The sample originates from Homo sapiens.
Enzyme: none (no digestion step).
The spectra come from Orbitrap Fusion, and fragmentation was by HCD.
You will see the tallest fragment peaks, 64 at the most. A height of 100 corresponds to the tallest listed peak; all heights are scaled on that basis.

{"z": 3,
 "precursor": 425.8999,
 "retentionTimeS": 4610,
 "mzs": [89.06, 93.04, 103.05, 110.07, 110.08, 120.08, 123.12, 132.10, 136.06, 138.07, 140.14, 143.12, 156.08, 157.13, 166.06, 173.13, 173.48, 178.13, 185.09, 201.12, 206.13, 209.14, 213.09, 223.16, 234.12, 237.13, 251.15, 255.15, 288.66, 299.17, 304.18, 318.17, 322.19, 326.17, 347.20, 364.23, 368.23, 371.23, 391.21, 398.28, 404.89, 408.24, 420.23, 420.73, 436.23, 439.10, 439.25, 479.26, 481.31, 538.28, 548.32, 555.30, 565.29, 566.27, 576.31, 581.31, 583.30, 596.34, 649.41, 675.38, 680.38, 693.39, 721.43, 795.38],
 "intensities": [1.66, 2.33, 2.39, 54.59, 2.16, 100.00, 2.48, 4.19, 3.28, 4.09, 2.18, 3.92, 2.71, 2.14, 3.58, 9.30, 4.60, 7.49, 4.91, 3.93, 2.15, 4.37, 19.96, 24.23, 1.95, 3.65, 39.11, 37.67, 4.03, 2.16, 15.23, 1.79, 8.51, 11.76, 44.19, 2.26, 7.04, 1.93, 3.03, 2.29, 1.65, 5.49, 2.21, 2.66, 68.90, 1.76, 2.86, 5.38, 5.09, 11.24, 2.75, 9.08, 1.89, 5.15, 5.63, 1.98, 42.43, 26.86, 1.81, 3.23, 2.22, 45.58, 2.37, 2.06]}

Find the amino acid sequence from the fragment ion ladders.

The precursor at m/z 425.8999, charge 3+, has a neutral mass of 1274.678 Da.

The y-ion series, read from the C-terminus, with a start of 19.018 (water plus a proton):
y2 255.15: +236.13 = a gap that may be H + V (this step gives no order)
y3 368.23: +113.08 = L/I
y4 481.31: +113.08 = L/I
y5 596.34: +115.03 = D
y6 693.39: +97.05 = P
Beyond the last y ion, up to the whole peptide (MH+): 582.30 = a gap that this step does not resolve

b-ion series, N-terminus onward, starting at 1.007 (a proton):
b2 251.15: +250.14 = a gap that may be H + L/I (this step gives no order)
b3 322.19: +71.04 = A
b4 436.23: +114.04 = N
b5 583.30: +147.07 = F
b7 795.38: +212.08 = a gap that may be D + P (this step gives no order)

Putting the steps together: (250.14 Da)ANFPDLL(236.13 Da). This is not a full sequence. Any L could be I.

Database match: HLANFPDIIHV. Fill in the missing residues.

The gap of 250.14 is HL, calculated 250.143.
The gap of 236.13 is HV, calculated 236.127.
Whole peptide: calculated 1274.677 Da, measured 1274.678.

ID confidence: 0.99
Ions assigned: 110.07: imm(H) | 120.08: imm(F) | 185.09: internal PD-CO | 213.09: internal PD | 223.16: a2+ | 237.13: y2-H2O+ | 251.15: b2+ | 255.15: y2+ | 299.17: internal LAN | 304.18: b3-H2O+ | 322.19: b3+ | 326.17: internal PDI | 347.20: y6++ | 364.23: internal IIH | 368.23: y3+ | 408.24: a4+ | 420.73: y7++ | 436.23: b4+ | 439.25: internal PDII | 479.26: internal DIIH | 481.31: y4+ | 555.30: a5+ | 565.29: b5-H2O+ | 566.27: b5-NH3+ | 576.31: internal PDIIH | 583.30: b5+ | 596.34: y5+ | 675.38: y6-H2O+ | 693.39: y6+ | 795.38: b7+